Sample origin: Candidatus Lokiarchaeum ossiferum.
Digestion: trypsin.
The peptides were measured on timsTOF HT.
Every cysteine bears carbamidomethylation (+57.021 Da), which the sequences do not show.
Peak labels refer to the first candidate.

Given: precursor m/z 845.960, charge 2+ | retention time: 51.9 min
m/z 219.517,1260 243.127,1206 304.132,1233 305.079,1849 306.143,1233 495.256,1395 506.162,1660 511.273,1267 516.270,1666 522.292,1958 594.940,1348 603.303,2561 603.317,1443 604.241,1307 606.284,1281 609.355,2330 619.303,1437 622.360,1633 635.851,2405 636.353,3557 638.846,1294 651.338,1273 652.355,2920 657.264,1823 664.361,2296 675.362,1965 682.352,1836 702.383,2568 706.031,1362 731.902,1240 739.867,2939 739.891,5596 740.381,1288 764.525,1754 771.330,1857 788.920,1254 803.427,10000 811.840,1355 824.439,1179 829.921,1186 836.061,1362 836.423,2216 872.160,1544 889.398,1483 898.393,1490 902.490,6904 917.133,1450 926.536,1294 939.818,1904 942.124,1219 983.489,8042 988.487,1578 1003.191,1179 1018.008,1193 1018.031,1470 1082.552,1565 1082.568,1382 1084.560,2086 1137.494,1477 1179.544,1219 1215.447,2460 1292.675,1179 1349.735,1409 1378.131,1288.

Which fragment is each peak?
495.256 [y4], 651.338 [y6 +GV], 836.423 [y8 +QG], 983.489 [y9 +F], 1082.568 [y10 +V], 1292.675 [y12 +PI], 1349.735 [y13 +G], 675.362 [y13(2+)], 739.891 [y14(2+) +E], 609.355 [b6]

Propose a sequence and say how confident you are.
- VIEGPIVFQGGVSFNK, secure